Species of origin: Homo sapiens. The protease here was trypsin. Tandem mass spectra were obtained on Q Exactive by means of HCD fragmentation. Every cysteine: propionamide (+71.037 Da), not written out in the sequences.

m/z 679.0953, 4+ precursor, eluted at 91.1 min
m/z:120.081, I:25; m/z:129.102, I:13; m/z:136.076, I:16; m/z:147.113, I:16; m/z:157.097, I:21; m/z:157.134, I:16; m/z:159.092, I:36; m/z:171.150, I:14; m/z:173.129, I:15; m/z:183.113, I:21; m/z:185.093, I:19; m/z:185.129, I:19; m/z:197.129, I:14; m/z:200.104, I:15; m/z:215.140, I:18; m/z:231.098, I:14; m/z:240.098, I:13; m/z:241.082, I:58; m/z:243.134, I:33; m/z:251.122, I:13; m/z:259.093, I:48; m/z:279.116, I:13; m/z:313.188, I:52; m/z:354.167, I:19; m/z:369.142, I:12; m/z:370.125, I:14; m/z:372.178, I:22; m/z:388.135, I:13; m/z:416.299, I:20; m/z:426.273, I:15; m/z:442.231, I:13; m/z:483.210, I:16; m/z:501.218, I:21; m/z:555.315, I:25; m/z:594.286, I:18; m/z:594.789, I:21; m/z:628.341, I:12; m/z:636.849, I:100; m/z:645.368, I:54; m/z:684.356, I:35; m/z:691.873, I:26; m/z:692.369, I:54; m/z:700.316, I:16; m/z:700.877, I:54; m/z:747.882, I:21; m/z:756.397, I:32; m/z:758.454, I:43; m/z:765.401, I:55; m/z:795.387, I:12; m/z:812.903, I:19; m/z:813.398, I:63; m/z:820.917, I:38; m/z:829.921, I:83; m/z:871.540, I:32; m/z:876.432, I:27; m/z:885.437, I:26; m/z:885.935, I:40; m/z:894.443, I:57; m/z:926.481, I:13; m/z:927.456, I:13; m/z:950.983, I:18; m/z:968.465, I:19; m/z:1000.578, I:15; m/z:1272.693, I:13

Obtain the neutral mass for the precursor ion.
2712.352 Da, found by subtracting 1.00728 from the m/z and multiplying the difference by 4.

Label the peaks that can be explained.
129.10 [y1-H2O], 147.11 [y1], 157.13 [a2], 185.13 [b2], 200.10 [AQ internal], 215.14 [LE-CO internal], 231.10 [TE internal], 241.08 [EE-H2O internal], 243.13 [LE internal], 259.09 [EE internal], 313.19 [b3], 354.17 [LEE-H2O internal], 370.13 [EEE-H2O internal], 372.18 [LEE internal], 388.14 [EEE internal], 416.30 [y3], 426.27 [b4], 442.23 [AQLE internal], 501.22 [LEEE internal], 555.32 [b5], 628.34 [y5-NH3], 636.85 [y11++], 645.37 [y5], 684.36 [b6], 691.87 [y12-H2O++], 692.37 [y12-NH3++], 700.88 [y12++], 756.40 [y13-H2O++], 758.45 [y6], 765.40 [y13++], 795.39 [b7-H2O], 813.40 [b7], 820.92 [y14-H2O++], 829.92 [y14++], 871.54 [y7], 885.44 [y15-H2O++], 885.94 [y15-NH3++], 894.44 [y15++], 926.48 [b8], 950.98 [y16++], 1000.58 [y8], 1272.69 [y11]

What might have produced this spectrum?
IAQLEEELEEEQGNTELINDRLK - near certain

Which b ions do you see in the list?
b2, b3, b4, b5, b6, b7 and b8.

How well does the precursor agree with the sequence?
The error is +2.5 ppm relative to the theoretical m/z of 679.0936.